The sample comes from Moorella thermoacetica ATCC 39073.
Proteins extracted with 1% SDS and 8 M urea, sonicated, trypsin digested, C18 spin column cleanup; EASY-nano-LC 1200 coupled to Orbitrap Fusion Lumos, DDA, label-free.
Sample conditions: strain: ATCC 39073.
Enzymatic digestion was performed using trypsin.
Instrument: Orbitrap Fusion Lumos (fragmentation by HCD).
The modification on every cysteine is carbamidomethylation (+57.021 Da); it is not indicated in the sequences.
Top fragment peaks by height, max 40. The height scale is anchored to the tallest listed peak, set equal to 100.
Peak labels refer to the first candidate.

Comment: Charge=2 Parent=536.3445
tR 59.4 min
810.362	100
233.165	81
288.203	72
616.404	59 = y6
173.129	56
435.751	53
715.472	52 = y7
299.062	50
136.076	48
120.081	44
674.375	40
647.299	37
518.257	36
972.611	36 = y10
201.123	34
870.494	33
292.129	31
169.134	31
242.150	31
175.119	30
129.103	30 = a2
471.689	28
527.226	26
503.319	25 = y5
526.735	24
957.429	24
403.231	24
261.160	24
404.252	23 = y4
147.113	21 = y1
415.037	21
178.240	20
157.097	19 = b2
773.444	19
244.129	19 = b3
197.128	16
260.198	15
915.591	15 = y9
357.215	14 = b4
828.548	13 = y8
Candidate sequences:
- VGSLVLVTVGK	0.99
Elemental formula: C49H90N12O14; Monoisotopic mass: 1070.6699 Da; Mass error: +4.2 ppm; Bond coverage: 8 of 10; Precursor neutral mass: 1070.674 Da; Residues the ladder does not order: T8-G10